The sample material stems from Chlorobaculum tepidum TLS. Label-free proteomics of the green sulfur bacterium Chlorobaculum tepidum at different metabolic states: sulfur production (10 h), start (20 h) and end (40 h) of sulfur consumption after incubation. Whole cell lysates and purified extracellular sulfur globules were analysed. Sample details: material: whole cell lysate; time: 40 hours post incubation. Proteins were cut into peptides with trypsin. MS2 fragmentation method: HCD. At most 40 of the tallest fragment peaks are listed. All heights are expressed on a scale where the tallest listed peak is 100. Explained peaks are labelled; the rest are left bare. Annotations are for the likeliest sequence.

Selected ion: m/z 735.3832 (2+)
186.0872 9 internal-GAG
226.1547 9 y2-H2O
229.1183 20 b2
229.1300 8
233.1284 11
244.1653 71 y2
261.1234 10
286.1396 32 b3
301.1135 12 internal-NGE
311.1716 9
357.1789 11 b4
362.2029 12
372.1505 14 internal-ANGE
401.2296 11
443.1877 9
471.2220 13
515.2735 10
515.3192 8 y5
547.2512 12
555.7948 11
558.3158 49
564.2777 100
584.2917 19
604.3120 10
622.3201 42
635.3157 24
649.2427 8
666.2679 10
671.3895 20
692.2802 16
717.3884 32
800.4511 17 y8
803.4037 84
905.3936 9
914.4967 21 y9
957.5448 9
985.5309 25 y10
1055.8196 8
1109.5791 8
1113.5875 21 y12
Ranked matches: {"LDGAGAANGEVASIPK": "near certain, 99%"}
Elemental formula: C62H104N18O23 | Monoisotopic mass: 1468.7522 Da | Precursor mass error: -0.2 ppm | Cleavages seen: 8 of 15 | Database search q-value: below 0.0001 | Stretches of unproven order: L1-D2, G5-A6, G9-V11, A12-I14, P15-K16